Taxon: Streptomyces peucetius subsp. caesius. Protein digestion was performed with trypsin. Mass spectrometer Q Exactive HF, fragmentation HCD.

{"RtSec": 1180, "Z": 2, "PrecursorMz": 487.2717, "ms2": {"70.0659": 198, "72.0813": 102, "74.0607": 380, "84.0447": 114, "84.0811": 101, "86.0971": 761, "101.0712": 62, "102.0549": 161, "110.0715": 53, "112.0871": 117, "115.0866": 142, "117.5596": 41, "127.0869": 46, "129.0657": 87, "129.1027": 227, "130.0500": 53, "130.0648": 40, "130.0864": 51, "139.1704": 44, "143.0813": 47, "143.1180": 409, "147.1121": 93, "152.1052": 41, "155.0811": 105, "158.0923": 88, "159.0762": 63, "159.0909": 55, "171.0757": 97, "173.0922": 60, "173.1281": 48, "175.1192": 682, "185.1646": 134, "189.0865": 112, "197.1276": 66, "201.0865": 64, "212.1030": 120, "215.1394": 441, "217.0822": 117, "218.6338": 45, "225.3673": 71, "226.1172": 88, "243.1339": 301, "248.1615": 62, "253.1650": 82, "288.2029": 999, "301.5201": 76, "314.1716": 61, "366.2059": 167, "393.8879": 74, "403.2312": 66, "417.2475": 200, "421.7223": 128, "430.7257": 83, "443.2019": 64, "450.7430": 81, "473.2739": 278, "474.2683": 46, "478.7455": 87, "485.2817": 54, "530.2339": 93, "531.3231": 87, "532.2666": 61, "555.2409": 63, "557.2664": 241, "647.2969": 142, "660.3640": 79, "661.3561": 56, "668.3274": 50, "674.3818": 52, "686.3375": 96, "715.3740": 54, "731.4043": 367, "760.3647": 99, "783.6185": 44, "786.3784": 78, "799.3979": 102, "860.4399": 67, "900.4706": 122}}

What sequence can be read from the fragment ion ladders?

Precursor (2+) at m/z 487.2717: neutral mass 972.529 Da.

From a start of water plus a proton (19.018), the y ions read from the C-terminal end:
y1 175.1192: +156.1014 = R
y2 288.2029: +113.0837 = L/I
y3 403.2312: +115.0283 = D
y4 531.3231: +128.0919 = K
y5 660.3640: +129.0409 = E
y6 731.4043: +71.0403 = A
y7 860.4399: +129.0356 = E
MH+ exceeds the last y ion by 113.10, corresponding to L/I

b fragments, read from the N-terminus, starting with one proton (1.007):
b2 243.1339: +242.1266 = maybe E + L/I, or K + N; order not shown
b3 314.1716: +71.0377 = A
b(n) 686.3375: +372.1659 = perhaps W + W
Whole peptide (MH+, less water) minus the last b ion: 269.19 = maybe L/I + R; order not shown

Calculated mass 972.524 Da; matched peptide LEAEKDIR. The ladders do not distinguish L from I.

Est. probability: 99%
Peak assignments:
84.0447: Imm-E-18
84.0811: Imm-K-17
86.0971: Imm-L/I
102.0549: Imm-E
112.0871: Imm-R-17
158.0923: y1-17
173.0922: int. EA-28
175.1192: y1
201.0865: int. EA
215.1394: a2
243.1339: b2
288.2029: y2
314.1716: b3
366.2059: y6^2
403.2312: y3
421.7223: y7-18^2
430.7257: y7^2
531.3231: y4
660.3640: y5
668.3274: b6-18
686.3375: b6
731.4043: y6
860.4399: y7